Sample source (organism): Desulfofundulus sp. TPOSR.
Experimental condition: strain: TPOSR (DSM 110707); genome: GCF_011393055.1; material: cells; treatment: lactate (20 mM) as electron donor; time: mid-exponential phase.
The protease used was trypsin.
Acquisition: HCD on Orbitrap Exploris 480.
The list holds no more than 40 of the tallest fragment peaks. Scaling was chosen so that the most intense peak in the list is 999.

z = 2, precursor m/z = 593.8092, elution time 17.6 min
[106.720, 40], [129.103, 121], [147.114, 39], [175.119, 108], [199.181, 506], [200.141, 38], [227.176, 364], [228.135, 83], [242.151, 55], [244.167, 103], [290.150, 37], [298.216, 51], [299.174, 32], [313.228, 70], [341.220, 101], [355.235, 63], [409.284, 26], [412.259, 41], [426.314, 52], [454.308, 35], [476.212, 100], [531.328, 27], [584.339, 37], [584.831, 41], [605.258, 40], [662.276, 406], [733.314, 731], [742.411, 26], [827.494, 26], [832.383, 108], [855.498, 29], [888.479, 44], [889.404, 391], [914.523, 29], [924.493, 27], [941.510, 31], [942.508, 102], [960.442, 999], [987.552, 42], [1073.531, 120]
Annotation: 175.119: y1 +R, 290.150: y2 +D, 476.212: y4 +GE, 605.258: y5 +E, 662.276: y6 +G, 733.314: y7 +A, 832.383: y8 +V, 889.404: y9 +G, 960.442: y10 +A, 1073.531: y11 +L, 227.176: b2 +IL, 298.216: b3 +A, 355.235: b4 +G, 454.308: b5 +V, 199.181: a2, 228.135: internal AGV, 242.151: internal LAG, 299.174: internal AGVA, 341.220: internal LAGV
Possible peptides:
#1 ILAGVAGEGEDR (99%)
Modifications: none; Chemical formula: C49H83N15O19; Theoretical neutral mass: 1185.5990 Da; Explained intensity: 81%; Backbone bonds with an ion: 10 of 11; From protein: Heterodisulfide reductase subunit B (SAMN02745219_01634, A0A1M6G5B7); Observed mass: 1185.604 Da; Order not shown by the fragments: G9-E10